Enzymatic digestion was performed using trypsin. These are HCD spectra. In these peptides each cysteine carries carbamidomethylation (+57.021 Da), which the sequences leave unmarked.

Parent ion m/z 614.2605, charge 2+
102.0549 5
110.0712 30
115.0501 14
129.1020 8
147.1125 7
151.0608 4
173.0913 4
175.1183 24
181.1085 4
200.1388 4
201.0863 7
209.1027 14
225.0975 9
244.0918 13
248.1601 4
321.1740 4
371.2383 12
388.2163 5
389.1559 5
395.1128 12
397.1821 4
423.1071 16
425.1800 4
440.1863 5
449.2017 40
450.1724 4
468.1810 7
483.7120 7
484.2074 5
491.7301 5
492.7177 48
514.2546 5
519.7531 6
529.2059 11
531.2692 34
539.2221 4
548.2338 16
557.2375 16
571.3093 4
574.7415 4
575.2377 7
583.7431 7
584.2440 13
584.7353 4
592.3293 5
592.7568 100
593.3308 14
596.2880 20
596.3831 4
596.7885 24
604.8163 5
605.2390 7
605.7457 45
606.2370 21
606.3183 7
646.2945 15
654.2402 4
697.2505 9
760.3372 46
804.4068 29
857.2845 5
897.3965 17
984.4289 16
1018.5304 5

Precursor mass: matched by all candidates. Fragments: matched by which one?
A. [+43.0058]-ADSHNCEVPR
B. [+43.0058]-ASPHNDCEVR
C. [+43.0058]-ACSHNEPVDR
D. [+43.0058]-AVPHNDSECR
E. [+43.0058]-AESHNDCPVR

Which one? E, [+43.0058]-AESHNDCPVR. Looking at matched b and y ions, we get 5 for A, 3 for B, 3 for C, 3 for D and 15 for E.

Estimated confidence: high
Fragment matches:
ion	m/z
imm E	102.0549
imm H	110.0712
b1	115.0501
y1	175.1183
internal-SH	225.0975
b2	244.0918
y3	371.2383
a4	440.1863
y7++	449.2017
b4-H2O	450.1724
b4	468.1810
y8-H2O++	483.7120
y8-NH3++	484.2074
y8++	492.7177
y4	531.2692
y9-H2O++	548.2338
y9++	557.2375
p-NH3++	605.7457
y5	646.2945
b6	697.2505
y6	760.3372
b7	857.2845
y7	897.3965
y8	984.4289